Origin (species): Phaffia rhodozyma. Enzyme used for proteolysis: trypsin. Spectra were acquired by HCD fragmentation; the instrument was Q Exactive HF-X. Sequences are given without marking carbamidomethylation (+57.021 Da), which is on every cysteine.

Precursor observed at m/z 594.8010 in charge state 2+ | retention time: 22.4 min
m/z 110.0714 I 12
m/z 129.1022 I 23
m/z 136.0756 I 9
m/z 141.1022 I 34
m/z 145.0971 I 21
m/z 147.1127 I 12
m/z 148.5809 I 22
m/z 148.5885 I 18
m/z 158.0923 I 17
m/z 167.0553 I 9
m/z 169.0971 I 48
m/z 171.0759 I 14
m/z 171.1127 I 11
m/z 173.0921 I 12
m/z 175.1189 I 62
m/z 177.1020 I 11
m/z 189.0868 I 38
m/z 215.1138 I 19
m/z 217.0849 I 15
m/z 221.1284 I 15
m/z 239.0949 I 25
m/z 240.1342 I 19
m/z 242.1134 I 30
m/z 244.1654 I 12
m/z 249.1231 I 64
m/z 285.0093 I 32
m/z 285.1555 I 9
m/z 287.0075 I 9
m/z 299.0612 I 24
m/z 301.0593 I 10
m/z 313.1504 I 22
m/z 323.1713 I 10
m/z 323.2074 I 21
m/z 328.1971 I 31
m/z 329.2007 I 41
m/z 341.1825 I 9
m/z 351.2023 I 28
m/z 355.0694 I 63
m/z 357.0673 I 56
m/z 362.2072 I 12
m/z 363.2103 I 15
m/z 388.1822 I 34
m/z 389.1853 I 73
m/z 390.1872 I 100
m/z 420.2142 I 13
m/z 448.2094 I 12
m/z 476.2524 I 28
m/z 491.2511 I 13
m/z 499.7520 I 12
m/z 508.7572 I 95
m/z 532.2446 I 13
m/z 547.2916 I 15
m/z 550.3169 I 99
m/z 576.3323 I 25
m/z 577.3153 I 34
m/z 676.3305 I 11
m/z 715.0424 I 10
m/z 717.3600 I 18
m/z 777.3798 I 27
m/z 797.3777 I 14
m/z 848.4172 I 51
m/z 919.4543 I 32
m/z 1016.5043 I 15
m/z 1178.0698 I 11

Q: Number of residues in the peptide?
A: Residues: 12.

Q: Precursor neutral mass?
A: 1187.587 Da, i.e. (m/z − 1.00728) × 2.

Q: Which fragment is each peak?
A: y1 (147.11); y4 (476.25); y5 (547.29); y6 (676.33); y7 (777.38); y8 (848.42); y9 (919.45); y10 (1016.50); y10(2+) (508.76); b2 (173.09); b4 (341.18); y1-H2O (129.10); y10-H2O(2+) (499.75); b4-H2O (323.17); a2 (145.10); int APA (240.13)

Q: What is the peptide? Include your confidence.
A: TAPAATEAPMTK - 0.99

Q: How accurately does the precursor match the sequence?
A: Error +1.5 ppm vs. calculated m/z 594.8001.

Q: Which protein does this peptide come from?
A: FK506-binding protein (A0A0F7SIZ7), residues 194 to 205.

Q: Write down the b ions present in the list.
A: b2 and b4.